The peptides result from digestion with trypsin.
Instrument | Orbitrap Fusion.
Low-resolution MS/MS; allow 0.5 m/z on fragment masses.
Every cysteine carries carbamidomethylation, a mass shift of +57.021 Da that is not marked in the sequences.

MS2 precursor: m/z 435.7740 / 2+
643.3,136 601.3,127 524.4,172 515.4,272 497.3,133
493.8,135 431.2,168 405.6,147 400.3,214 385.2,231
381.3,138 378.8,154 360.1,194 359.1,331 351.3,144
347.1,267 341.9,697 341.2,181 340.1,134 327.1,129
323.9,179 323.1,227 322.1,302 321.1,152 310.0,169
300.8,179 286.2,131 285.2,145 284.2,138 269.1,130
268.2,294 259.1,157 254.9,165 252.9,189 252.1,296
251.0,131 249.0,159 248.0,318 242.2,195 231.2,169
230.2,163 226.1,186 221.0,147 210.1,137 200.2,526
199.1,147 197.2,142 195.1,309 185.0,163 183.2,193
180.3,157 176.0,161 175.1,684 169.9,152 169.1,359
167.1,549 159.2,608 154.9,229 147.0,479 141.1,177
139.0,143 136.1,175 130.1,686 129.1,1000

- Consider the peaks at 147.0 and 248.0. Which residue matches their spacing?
  A residue mass of 101.0, that of threonine (T), matches the observed gap of 101.0.

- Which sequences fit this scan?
  NLKPAVTK
Match probability: 0.99
Next best: none

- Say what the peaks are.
  129.1	y1-H2O
200.2	a2
147.0	y1
248.0	y2
322.1	y6²⁺
515.4	y5
347.1	y3
643.3	y6

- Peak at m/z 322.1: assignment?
  The m/z 322.1 peak is y6²⁺, meaning the last 6 residues (KPAVTK), charge 2+.